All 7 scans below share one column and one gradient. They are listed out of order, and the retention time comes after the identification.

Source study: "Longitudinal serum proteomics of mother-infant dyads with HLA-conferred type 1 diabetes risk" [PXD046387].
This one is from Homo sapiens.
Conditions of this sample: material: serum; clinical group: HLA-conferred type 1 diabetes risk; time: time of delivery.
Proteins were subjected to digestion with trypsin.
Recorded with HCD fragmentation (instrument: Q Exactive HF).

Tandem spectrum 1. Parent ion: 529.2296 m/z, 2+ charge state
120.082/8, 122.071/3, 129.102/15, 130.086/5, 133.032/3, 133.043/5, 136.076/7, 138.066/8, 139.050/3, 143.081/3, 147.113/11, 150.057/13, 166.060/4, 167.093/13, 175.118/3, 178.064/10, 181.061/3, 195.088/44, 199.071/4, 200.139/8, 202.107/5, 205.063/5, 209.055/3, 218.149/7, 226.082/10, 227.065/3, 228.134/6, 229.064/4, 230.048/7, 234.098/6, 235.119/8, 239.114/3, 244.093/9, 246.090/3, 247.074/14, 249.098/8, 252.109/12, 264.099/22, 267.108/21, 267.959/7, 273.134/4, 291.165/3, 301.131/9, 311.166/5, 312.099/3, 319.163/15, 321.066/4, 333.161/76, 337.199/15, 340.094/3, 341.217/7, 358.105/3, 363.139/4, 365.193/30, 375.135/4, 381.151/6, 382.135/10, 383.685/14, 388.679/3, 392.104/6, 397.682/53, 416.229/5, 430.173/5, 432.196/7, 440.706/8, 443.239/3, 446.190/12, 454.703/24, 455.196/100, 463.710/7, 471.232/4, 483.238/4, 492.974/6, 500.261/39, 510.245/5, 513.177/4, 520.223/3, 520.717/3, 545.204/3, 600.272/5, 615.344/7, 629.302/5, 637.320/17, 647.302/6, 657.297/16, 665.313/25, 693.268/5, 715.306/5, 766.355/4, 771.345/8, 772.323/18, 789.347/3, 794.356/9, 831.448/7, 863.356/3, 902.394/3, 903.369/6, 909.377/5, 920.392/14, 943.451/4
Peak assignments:
150.057,y(1)
264.099,y(2)
693.268,y(5)
920.392,y(8)
195.088,b(2)
252.109,b(3)
365.193,b(4)
665.313,b(6)
333.161,b(6)^2
794.356,b(7)
397.682,b(7)^2
454.703,b(8)^2
246.090,y(2)-H2O
247.074,y(2)-NH3
375.135,y(3)-H2O
513.177,y(4)-NH3
903.369,y(8)-NH3
234.098,b(3)-H2O
510.245,b(5)-H2O
647.302,b(6)-H2O
388.679,b(7)-H2O^2
446.190,b(8)-NH3^2
167.093,a(2)
337.199,a(4)
637.320,a(6)
520.223,precursor-H2O^2
520.717,precursor-NH3^2
226.082,internal EN-H2O
228.134,internal GGL
239.114,internal HE-CO
244.093,internal EN
249.098,internal HE-H2O
267.108,internal HE
273.134,internal YH-CO
301.131,internal YH
363.139,internal HEN-H2O
381.151,internal HEN
430.173,internal YHE
471.232,internal GLYH
136.076,imm. Y
Best candidate: HGGLYHENM (high)
Elution time: 10.4 minutes

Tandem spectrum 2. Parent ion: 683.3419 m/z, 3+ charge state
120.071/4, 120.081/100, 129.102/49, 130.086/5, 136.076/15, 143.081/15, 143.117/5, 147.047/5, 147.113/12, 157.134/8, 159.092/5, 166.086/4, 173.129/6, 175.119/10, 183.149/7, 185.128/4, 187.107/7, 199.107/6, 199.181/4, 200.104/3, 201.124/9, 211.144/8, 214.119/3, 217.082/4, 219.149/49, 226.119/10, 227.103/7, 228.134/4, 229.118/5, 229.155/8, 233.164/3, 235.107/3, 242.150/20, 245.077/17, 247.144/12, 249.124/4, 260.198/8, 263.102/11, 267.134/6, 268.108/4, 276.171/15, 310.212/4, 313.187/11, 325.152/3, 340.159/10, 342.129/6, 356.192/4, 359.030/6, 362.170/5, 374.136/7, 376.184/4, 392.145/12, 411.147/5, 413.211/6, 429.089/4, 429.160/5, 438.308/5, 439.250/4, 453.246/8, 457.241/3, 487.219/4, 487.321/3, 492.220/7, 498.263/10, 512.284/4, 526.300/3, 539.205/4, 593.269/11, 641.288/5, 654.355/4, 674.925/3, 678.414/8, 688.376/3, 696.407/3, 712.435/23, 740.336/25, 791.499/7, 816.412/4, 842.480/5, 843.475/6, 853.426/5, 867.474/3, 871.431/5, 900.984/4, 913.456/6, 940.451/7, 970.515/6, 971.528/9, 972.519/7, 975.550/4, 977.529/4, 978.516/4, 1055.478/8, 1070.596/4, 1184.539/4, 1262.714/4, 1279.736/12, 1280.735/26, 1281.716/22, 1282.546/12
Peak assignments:
175.119,y(1)
492.220,y(4)
593.269,y(5)
740.336,y(6)
853.426,y(7)
940.451,y(8)
1055.478,y(9)
1184.539,y(10)
641.288,y(11)^2
143.081,b(1)
242.150,b(2)
313.187,b(3)
498.263,b(5)
654.355,b(7)
214.119,internal GVG
342.129,internal PED
356.192,internal VAQG
429.160,internal PEDS
120.081,imm. F
Best candidate: [+43.0058]-VVAQGVGIPEDSIFTMADR (fairly high)
Elution time: 39.8 minutes

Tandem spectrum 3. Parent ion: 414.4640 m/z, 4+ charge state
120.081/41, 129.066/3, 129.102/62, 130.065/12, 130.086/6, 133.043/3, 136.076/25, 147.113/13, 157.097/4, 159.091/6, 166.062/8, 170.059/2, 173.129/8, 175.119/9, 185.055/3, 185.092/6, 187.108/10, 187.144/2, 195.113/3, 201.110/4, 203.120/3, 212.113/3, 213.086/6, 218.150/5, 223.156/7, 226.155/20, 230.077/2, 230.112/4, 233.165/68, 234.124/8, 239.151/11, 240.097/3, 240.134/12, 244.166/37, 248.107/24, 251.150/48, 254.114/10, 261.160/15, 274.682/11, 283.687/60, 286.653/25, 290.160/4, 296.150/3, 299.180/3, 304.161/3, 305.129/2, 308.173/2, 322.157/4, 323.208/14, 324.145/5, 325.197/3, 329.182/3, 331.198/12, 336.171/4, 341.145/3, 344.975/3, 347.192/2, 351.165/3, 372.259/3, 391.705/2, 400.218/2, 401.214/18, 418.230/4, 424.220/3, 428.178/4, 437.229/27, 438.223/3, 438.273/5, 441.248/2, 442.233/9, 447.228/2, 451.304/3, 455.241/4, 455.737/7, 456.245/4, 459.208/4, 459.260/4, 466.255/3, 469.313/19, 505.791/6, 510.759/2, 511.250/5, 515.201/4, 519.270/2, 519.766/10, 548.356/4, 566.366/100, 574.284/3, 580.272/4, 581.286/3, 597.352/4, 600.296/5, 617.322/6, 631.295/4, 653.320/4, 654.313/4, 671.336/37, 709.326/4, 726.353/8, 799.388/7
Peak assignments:
147.113,y(1)
244.166,y(2)
331.198,y(3)
459.260,y(4)
574.284,y(5)
671.336,y(6)
336.171,y(6)^2
400.218,y(7)^2
251.150,b(2)
437.229,b(3)
600.296,b(4)
129.102,y(1)-H2O
130.086,y(1)-NH3
226.155,y(2)-H2O
157.097,y(3)-H2O^2
441.248,y(4)-H2O
442.233,y(4)-NH3
653.320,y(6)-H2O
654.313,y(6)-NH3
391.705,y(7)-NH3^2
455.241,y(8)-H2O^2
455.737,y(8)-NH3^2
519.270,y(9)-H2O^2
519.766,y(9)-NH3^2
223.156,a(2)
341.145,internal PDQ
428.178,internal PDQS
136.076,imm. Y
159.091,imm. W
Best candidate: LHWYQQKPDQSPK (high)
Elution time: 12.9 minutes

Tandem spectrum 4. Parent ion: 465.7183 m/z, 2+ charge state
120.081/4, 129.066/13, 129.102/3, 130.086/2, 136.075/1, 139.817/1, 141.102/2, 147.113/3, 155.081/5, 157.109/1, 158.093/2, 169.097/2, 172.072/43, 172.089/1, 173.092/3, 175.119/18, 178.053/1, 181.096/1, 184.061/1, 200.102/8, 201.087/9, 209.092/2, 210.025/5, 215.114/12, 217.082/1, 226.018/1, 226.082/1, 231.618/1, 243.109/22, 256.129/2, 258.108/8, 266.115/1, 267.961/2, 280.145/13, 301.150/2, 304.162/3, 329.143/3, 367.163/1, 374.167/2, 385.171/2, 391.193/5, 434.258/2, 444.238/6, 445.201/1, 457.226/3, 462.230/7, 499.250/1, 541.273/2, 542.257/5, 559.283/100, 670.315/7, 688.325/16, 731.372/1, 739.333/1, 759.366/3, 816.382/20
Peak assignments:
175.119,y(1)
304.162,y(2)
391.193,y(3)
462.230,y(4)
231.618,y(4)^2
559.283,y(5)
280.145,y(5)^2
688.325,y(6)
759.366,y(7)
816.382,y(8)
172.072,b(2)
243.109,b(3)
157.109,y(1)-H2O
158.093,y(1)-NH3
374.167,y(3)-NH3
445.201,y(4)-NH3
541.273,y(5)-H2O
542.257,y(5)-NH3
670.315,y(6)-H2O
215.114,a(3)
129.066,internal GA
141.102,internal PA-CO
169.097,internal PA
173.092,internal AE-CO
201.087,internal AE
217.082,internal SE
256.129,internal PAS
258.108,internal GAE
385.171,internal EPAS
Best candidate: [+43.0058]-AGAEPASER (fairly high)
Elution time: 9.0 minutes

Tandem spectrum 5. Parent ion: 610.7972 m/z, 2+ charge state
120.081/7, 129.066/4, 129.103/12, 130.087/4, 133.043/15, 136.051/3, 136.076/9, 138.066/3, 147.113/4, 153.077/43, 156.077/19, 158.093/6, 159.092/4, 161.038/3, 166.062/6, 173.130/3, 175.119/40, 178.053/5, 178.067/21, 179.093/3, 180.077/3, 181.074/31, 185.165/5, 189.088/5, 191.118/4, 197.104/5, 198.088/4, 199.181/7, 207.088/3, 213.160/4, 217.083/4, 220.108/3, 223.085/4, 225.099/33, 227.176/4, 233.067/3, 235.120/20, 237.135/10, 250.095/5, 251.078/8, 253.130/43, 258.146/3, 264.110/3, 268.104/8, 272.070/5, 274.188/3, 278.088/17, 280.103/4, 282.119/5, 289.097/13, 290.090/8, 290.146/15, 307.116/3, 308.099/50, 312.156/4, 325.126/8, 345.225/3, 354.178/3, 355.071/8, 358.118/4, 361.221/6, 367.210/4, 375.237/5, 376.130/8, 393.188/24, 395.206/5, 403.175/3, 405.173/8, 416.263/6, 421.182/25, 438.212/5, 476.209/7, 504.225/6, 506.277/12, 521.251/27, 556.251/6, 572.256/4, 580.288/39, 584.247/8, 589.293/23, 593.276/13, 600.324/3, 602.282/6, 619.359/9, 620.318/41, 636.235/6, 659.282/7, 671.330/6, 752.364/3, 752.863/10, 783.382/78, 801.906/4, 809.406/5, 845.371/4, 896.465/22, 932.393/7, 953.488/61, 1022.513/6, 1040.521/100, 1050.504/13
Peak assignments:
175.119,y(1)
274.188,y(2)
361.221,y(3)
521.251,y(4)
620.318,y(5)
783.382,y(6)
896.465,y(7)
953.488,y(8)
1040.521,y(9)
181.074,b(1)
268.104,b(2)
325.126,b(3)
438.212,b(4)
158.093,y(1)-NH3
504.225,y(4)-NH3
1022.513,y(9)-H2O
250.095,b(2)-H2O
307.116,b(3)-H2O
153.077,a(1)
602.282,precursor-NH3^2
258.146,internal SGL
133.043,imm. C(cam)
136.076,imm. Y
Best candidate: [+43.0058]-HSGLYVC[+57.0215]SVR (fairly high)
Elution time: 20.5 minutes

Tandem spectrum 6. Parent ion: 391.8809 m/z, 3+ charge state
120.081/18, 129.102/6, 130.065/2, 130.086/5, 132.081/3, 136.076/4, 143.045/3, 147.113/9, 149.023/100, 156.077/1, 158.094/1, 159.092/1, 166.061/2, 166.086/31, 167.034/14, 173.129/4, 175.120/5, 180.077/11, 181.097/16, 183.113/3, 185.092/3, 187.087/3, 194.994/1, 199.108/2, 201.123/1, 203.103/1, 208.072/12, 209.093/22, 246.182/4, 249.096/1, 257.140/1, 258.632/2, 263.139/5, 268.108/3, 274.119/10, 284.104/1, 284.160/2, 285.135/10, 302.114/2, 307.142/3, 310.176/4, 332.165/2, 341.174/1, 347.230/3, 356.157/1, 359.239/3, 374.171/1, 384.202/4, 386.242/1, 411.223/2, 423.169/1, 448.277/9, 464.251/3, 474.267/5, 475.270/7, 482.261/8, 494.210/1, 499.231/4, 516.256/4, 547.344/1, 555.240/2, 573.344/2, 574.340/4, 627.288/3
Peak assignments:
147.113,y(1)
246.182,y(2)
347.230,y(3)
448.277,y(4)
547.344,y(5)
285.135,b(2)
384.202,b(3)
499.231,b(4)
627.288,b(5)
129.102,y(1)-H2O
130.086,y(1)-NH3
257.140,a(2)
120.081,imm. F
Best candidate: FHVDQVTTVK (high)
Elution time: 17.5 minutes

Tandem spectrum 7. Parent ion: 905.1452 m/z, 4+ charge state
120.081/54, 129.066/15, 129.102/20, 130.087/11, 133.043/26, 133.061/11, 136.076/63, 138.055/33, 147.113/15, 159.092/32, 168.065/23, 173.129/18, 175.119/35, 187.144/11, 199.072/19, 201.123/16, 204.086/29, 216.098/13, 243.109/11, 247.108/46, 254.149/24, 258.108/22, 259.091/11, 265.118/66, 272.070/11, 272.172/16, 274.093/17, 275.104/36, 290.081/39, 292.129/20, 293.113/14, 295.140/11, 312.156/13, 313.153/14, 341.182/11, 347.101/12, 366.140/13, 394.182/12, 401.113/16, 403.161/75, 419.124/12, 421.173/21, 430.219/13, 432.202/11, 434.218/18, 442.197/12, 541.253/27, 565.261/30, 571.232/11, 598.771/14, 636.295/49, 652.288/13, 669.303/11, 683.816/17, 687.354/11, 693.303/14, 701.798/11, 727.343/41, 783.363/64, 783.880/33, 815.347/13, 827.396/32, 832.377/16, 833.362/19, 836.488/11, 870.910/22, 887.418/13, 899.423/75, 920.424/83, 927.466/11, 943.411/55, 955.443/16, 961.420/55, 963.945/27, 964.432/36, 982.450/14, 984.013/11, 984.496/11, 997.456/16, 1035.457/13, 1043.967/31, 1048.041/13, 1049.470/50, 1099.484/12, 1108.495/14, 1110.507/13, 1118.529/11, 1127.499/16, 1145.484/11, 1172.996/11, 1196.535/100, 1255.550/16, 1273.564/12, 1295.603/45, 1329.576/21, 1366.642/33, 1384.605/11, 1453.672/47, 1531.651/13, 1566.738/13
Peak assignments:
175.119,y(1)
434.218,y(3)
565.261,y(4)
636.295,y(5)
783.363,y(6)
920.424,y(7)
1049.470,y(8)
1196.535,y(9)
598.771,y(9)^2
1295.603,y(10)
1366.642,y(11)
683.816,y(11)^2
1453.672,y(12)
727.343,y(12)^2
1566.738,y(13)
783.880,y(13)^2
827.396,y(14)^2
870.910,y(15)^2
899.423,y(16)^2
963.945,y(17)^2
1043.967,y(18)^2
1108.495,y(19)^2
1172.996,y(20)^2
293.113,b(2)
421.173,b(3)
833.362,b(6)
961.420,b(7)
1145.484,b(9)
1273.564,b(10)
701.798,b(11)^2
1531.651,b(12)
955.443,y(17)-NH3^2
1035.457,y(18)-NH3^2
1099.484,y(19)-H2O^2
275.104,b(2)-H2O
403.161,b(3)-H2O
815.347,b(6)-H2O
943.411,b(7)-H2O
1127.499,b(9)-H2O
1255.550,b(10)-H2O
1384.605,b(11)-H2O
693.303,b(11)-NH3^2
265.118,a(2)
173.129,internal SL-CO
201.123,internal SL
216.098,internal SQ
258.108,internal QE
259.091,internal EE
272.070,internal EC[+57.0215]-H2O
290.081,internal EC[+57.0215]
292.129,internal YQ
295.140,internal QPS-H2O
313.153,internal QPS
347.101,internal C[+57.0215]EG
394.182,internal QHQ
401.113,internal EEC[+57.0215]-H2O
419.124,internal EEC[+57.0215]
442.197,internal PSQE
541.253,internal QFQH
571.232,internal PSQEE
120.081,imm. F
133.043,imm. C(cam)
136.076,imm. Y
Best candidate: EYQFQHQPSQEEC[+57.0215]EGSSLSAVFEHFAMMQR (high)
Elution time: 35.7 minutes